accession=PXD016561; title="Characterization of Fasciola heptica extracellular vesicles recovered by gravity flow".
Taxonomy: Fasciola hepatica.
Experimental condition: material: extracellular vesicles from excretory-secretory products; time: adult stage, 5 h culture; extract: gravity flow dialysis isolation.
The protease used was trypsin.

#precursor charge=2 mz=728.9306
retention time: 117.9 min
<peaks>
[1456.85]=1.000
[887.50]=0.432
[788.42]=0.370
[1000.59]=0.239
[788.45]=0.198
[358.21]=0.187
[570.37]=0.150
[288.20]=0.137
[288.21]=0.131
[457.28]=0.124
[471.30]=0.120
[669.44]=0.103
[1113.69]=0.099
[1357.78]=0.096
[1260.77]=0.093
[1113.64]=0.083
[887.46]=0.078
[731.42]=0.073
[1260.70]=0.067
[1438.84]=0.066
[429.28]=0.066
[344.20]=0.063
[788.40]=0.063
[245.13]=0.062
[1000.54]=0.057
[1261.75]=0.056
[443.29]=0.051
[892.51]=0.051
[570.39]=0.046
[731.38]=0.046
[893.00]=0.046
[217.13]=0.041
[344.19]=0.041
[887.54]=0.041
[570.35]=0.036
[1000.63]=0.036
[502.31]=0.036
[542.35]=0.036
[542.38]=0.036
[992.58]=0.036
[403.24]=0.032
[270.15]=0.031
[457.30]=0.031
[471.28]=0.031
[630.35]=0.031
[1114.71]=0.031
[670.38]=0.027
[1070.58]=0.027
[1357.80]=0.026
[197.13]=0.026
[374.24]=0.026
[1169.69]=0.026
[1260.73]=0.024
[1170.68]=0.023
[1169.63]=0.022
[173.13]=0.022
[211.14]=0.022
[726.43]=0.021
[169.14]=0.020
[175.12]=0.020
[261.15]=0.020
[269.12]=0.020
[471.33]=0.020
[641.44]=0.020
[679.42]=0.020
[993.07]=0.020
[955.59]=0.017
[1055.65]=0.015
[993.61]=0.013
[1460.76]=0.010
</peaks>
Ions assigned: 175.12 = y1, 502.31 = y4, 630.35 = y5, 731.42 = y6, 788.42 = y7, 887.50 = y8, 1000.59 = y9, 1113.64 = y10, 1260.73 = y11, 1357.78 = y12, 197.13 = b2, 344.20 = b3, 457.28 = b4, 570.37 = b5, 669.44 = b6, 1169.63 = b11, 670.38 = y12-H2O++, 169.14 = a2, 641.44 = a6, 1456.85 = precursor, 358.21 = int PFL, 471.30 = int PFLL
Best candidate: VPFLLVGTQVDLR
Estimated confidence: 99%
Modifications: none; Elemental formula: C68H113N17O18; Calculated monoisotopic mass: 1455.8449 Da; Mass error: +1.2 ppm; Share of listed intensity explained: 60%; Cleavages seen: 11 of 12; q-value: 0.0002; Organism: Fasciola hepatica